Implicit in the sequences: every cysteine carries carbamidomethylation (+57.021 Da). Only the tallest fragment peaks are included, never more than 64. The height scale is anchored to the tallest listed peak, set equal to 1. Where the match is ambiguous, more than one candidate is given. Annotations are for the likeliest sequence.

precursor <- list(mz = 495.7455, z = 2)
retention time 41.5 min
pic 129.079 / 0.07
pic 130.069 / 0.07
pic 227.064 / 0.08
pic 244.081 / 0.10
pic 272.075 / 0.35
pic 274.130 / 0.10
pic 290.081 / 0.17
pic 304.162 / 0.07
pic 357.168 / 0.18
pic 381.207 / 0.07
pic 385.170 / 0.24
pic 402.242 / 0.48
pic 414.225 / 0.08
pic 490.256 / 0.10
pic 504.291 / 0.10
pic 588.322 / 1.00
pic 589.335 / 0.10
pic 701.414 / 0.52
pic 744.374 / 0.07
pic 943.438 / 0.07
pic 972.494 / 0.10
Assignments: 290.081 -> b2; 402.242 -> y3; 588.322 -> y4; 701.414 -> y5
Sequence: ECIWNIR
Reliability: 0.95
Other candidates: none found
Molecular formula: C43H67N13O12S
Theoretical neutral mass: 989.4753 Da
Mass error: +1.2 ppm
Matched intensity: 52%
Bond coverage: 3 of 6
Species: Mus musculus
Neutral mass: 989.476 Da

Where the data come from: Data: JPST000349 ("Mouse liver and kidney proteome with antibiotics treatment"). This one is from Mus musculus. Liver and kidney membrane fractions (crude and plasma membrane), digested and analysed on a TripleTOF 5600 in information-dependent acquisition mode. Peptides were generated by digestion with trypsin. Note that the instrument was TripleTOF 5600.